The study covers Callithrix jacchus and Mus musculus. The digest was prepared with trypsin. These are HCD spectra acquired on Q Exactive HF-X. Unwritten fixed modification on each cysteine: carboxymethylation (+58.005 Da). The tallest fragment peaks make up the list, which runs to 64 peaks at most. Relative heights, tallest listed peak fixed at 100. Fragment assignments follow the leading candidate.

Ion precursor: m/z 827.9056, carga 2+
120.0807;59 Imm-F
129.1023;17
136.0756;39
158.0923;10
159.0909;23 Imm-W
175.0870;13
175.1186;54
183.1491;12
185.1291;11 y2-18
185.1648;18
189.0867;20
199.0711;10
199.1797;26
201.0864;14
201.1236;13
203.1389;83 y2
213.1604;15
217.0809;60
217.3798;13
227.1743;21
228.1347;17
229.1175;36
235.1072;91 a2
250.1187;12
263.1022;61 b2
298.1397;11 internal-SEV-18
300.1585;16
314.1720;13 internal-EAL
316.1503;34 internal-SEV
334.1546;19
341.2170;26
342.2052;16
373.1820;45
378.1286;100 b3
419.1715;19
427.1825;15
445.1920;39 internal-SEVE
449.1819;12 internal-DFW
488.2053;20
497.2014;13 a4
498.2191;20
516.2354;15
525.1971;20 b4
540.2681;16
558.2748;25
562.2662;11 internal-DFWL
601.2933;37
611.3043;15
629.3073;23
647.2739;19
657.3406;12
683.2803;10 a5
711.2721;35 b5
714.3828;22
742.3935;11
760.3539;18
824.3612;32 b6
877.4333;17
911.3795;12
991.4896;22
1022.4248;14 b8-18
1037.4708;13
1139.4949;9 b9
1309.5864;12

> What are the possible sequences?
DFDFWLSEVEALLA - 0.99

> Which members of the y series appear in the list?
y2.

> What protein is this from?
Spectrin alpha chain, non-erythrocytic 1 (Sptan1, P16546, Mus musculus), residues 1669 to 1682 (shared; other genes: 1).